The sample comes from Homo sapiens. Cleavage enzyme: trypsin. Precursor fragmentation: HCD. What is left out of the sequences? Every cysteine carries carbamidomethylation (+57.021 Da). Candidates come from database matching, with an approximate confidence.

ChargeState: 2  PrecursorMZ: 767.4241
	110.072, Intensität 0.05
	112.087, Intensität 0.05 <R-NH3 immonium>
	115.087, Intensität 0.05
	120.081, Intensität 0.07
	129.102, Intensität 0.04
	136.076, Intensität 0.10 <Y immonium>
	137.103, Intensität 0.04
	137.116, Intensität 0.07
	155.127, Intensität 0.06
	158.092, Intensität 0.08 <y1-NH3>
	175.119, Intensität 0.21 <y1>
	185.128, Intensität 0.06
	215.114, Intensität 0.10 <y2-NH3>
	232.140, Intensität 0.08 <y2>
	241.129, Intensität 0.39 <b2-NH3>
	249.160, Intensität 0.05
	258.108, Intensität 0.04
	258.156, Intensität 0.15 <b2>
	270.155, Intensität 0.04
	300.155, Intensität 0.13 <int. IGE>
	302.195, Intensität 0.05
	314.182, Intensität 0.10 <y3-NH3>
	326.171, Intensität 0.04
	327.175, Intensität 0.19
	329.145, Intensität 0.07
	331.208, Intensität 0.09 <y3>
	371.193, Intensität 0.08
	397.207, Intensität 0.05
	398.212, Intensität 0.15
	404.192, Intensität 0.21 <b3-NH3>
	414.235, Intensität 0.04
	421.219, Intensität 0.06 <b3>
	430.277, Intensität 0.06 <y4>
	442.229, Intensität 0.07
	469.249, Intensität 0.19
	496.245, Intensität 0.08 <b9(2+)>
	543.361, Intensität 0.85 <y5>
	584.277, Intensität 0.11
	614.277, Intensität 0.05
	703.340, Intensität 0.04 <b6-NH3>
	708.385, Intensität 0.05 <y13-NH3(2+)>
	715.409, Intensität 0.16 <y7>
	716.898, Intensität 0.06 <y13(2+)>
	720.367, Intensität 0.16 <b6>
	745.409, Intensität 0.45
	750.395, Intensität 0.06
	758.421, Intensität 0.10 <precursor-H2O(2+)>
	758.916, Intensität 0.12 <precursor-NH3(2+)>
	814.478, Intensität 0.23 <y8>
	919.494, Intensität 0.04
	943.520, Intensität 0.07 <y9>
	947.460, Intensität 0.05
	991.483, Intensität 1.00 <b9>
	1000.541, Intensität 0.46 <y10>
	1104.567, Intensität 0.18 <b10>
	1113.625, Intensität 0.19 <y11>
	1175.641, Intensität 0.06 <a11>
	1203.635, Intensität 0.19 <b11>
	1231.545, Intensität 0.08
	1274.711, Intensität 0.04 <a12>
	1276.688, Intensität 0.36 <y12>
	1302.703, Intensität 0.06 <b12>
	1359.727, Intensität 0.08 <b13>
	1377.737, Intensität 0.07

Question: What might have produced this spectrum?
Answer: TRYIGEVGDIVVGR (0.99)

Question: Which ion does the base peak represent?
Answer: The peak at m/z 991.483 is the ion b9, which here means the first 9 residues (TRYIGEVGD), charge 1+.

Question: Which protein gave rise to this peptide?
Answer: Exosome complex component RRP4 (EXOSC2, Q13868), residues 74 to 87.

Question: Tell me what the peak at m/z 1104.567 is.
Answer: m/z: 1104.567 | Ion: b10 | Description: the first 10 residues (TRYIGEVGDI), charge 1+

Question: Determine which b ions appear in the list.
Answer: b2, b3, b6, b9, b10, b11, b12 and b13.